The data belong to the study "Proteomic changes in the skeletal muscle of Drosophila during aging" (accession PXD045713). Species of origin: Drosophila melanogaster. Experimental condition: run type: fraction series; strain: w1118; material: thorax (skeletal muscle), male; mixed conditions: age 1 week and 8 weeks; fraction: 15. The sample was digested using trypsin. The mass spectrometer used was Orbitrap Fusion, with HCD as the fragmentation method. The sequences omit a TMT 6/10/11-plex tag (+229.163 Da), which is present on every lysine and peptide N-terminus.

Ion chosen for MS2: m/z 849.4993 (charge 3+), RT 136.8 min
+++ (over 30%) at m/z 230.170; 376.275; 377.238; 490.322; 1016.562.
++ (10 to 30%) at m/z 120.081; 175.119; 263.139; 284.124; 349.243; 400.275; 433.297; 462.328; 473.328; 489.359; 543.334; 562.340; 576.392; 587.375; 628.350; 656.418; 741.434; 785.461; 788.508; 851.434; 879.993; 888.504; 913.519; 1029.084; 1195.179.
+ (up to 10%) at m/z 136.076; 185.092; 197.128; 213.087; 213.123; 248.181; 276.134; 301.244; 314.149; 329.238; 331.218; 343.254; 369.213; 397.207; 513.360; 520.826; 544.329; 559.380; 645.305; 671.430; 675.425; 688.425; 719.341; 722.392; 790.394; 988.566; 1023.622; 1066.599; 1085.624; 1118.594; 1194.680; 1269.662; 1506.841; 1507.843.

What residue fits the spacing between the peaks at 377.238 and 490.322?
Between the peaks lies a gap of 113.084, matching leucine or isoleucine (L/I), for which the residue mass is 113.084.

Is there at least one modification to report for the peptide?
No, none to report.

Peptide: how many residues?
It contains 18 residues.

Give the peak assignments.
376.275 → y1 +K
433.297 → y2 +G
562.340 → y3 +E
675.425 → y4 +I
788.508 → y5 +I
1066.599 → y7 +YD
1506.841 → y11
1029.084 → y16(2+)
1085.624 → y17(2+) +I
377.238 → b1 +F
490.322 → b2 +I
587.375 → b3 +P
688.425 → b4 +T
520.826 → b7(2+) +PVR
879.993 → b13(2+)
544.329 → y3-18
1023.622 → b7-17
349.243 → a1
462.328 → a2
559.380 → a3
197.128 → internal PV
263.139 → internal VY
719.341 → internal PPFVYD
120.081 → imm(F)
136.076 → imm(Y)
230.170 → intact tag
1507.843 → y11 13C

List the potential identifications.
1. FIPTPVRPPFVYDIIEGK 0.99